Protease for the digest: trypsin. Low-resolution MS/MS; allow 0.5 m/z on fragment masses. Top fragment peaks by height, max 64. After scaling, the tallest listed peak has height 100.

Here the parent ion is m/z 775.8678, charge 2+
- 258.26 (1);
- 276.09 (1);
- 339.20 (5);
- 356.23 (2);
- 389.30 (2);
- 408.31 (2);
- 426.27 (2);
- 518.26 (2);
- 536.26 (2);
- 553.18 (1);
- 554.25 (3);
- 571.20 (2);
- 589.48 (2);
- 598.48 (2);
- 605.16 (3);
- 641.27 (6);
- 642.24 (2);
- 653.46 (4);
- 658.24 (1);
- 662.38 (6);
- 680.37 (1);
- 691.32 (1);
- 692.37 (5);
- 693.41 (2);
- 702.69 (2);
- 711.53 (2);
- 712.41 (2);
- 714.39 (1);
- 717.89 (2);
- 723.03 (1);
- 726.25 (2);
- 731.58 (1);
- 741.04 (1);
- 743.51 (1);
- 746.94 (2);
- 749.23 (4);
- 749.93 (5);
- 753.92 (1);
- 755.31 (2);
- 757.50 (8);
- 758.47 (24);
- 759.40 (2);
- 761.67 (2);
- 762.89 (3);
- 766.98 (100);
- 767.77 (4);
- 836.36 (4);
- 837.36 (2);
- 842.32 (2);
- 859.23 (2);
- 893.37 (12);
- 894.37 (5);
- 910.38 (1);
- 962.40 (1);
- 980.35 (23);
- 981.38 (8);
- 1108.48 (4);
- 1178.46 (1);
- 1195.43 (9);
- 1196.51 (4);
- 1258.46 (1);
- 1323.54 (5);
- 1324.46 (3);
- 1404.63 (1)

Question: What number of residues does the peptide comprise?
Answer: The peptide has 15 residues.

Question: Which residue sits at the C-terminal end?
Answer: Lysine (K)

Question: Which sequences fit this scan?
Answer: {"QVQSQSGGSSSEIEK": 0.99}

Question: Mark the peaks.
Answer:
339.20	b3-NH3
518.26	y4
554.25	b5-NH3
605.16	y5
641.27	b6-NH3
642.24	b6-NH3+i
662.38	y13(2+)
692.37	y6
693.41	y6+i
766.98	p-H2O(2+)
836.36	y8
837.36	y8+i
893.37	y9
894.37	y9+i
980.35	y10
981.38	y10+i
1108.48	y11
1195.43	y12
1196.51	y12+i
1323.54	y13
1324.46	y13+i